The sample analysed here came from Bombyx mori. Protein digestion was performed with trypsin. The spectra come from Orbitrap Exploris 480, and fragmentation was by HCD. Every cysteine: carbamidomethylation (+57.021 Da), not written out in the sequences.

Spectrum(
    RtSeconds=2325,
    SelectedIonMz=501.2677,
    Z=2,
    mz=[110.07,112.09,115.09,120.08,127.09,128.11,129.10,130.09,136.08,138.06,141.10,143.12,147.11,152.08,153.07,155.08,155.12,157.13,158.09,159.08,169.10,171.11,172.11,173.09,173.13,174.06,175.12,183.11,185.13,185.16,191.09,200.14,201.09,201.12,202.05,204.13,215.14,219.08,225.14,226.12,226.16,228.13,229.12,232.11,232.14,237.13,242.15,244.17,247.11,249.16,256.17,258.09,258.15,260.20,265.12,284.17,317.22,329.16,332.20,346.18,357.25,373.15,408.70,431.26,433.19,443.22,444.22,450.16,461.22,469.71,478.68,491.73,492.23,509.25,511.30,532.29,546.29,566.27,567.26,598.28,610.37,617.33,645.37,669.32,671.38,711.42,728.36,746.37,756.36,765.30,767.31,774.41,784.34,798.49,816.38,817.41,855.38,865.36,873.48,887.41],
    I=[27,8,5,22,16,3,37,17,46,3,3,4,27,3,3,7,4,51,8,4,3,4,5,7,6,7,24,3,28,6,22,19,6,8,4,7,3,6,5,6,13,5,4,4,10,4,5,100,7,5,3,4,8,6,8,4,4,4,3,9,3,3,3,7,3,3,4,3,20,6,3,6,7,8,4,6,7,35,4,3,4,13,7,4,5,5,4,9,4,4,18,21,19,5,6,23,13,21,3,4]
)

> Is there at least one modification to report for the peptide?
No modification to report.

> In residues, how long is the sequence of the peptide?
It contains 10 residues.

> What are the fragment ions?
147.11 = y1 +K | 260.20 = y2 +L | 431.26 = y4 +GN | 546.29 = y5 +D | 617.33 = y6 +A | 746.37 = y7 +E | 817.41 = y8 +A | 185.13 = b2 +AL | 256.17 = b3 +A | 129.10 = y1-H2O | 130.09 = y1-NH3 | 728.36 = y7-H2O | 157.13 = a2

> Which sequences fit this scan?
ALAEADGNLK [99%]